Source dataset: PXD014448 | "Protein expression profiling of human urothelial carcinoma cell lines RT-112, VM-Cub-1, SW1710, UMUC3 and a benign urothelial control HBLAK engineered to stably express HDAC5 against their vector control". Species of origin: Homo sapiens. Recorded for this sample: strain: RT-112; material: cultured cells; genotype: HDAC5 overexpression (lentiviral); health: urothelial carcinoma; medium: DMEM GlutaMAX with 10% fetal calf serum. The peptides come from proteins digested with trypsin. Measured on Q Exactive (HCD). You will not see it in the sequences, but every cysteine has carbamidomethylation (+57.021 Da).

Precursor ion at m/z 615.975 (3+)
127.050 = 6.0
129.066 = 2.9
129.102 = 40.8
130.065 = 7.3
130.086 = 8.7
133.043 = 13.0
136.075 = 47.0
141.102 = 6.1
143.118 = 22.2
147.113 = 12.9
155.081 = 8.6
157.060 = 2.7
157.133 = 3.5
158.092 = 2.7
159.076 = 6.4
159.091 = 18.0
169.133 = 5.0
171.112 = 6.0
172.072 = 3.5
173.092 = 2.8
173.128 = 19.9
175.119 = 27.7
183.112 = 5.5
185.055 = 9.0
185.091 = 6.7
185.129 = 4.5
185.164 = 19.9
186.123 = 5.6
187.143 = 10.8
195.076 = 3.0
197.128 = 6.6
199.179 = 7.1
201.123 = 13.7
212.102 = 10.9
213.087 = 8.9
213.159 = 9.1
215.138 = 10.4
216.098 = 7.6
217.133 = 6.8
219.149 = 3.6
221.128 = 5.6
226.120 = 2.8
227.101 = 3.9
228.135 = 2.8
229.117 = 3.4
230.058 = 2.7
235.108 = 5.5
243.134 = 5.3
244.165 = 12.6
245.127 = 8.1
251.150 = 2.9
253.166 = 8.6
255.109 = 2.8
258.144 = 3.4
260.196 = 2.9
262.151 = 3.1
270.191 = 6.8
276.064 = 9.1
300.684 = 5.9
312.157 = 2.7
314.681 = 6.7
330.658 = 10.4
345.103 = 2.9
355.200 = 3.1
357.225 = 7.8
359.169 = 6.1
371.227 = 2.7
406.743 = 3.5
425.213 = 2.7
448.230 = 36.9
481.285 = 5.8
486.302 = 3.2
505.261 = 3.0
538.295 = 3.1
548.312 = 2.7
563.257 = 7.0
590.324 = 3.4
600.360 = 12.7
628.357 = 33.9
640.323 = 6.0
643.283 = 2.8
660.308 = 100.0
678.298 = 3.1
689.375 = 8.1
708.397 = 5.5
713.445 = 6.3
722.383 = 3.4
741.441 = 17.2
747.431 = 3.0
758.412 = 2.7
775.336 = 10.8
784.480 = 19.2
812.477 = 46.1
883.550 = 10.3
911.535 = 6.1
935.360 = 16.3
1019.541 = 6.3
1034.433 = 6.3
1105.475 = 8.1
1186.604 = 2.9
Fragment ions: 175.119 -> y1+; 262.151 -> y2+; 448.230 -> y3+; 563.257 -> y4+; 660.308 -> y5+; 330.658 -> y5++; 775.336 -> y6+; 935.360 -> y7+; 1034.433 -> y8+; 1105.475 -> y9+; 270.191 -> b2+; 481.285 -> b4+; 628.357 -> b5+; 314.681 -> b5++; 741.441 -> b6+; 371.227 -> b6++; 812.477 -> b7+; 406.743 -> b7++; 911.535 -> b8+; 1186.604 -> b10+; 158.092 -> y1-NH3+; 245.127 -> y2-NH3+; 643.283 -> y5-NH3+; 253.166 -> b2-NH3+; 600.360 -> a5+; 713.445 -> a6+; 784.480 -> a7+; 883.550 -> a8+; 143.118 -> int. AV-CO; 157.133 -> int. LA-CO; 171.112 -> int. AV; 185.091 -> int. DP-CO; 185.129 -> int. LA; 212.102 -> int. PN; 213.087 -> int. DP; 276.064 -> int. CD; 359.169 -> int. PNF; 133.043 -> C(cam) immonium; 159.091 -> W immonium
Match: LRPNFLAVCDPDWSR (confident)
Mods: only the fixed ones
Elemental formula: C82H124N24O23S
Monoisotopic mass: 1844.8992 Da
Explained intensity: 55%
Cleavages seen: 12 of 14
Protein: Phospholipid phosphatase 2 (PLPP2, O43688)